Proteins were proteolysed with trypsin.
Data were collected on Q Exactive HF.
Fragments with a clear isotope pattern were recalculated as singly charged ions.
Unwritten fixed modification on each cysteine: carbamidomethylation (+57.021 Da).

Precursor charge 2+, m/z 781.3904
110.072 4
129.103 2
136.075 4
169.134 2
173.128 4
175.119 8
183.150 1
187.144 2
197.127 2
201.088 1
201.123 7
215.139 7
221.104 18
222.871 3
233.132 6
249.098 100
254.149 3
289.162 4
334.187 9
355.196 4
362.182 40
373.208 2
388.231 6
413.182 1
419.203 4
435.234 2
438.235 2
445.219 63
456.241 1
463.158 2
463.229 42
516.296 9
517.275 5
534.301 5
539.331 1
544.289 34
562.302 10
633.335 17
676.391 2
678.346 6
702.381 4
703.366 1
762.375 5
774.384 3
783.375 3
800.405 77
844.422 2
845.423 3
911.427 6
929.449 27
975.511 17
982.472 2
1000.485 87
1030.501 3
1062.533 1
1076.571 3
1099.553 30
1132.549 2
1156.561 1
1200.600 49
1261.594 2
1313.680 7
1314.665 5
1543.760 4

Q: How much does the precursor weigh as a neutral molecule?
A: 1560.766 Da, which is the difference m/z − 1.00728 multiplied by 2.

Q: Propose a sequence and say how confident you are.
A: (-17.03)-QHITVAEPWEVNR
Chance of being right: 99%

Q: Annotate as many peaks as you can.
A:
- 175.12: y1
- 289.16: y2
- 388.23: y3
- 517.28: y4
- 800.41: y6
- 929.45: y7
- 1000.49: y8
- 1099.55: y9
- 1200.60: y10
- 1313.68: y11
- 249.10: b2
- 362.18: b3
- 463.23: b4
- 562.30: b5
- 633.34: b6
- 762.38: b7
- 783.38: y6-NH3
- 982.47: y8-H2O
- 445.22: b4-H2O
- 544.29: b5-H2O
- 221.10: a2
- 334.19: a3
- 435.23: a4
- 534.30: a5
- 173.13: int(TV-CO)
- 187.14: int(IT-CO)
- 197.13: int(IT-H2O)
- 201.09: int(AE)
- 201.12: int(TV)
- 215.14: int(IT)
- 413.18: int(EPW)
- 110.07: imm H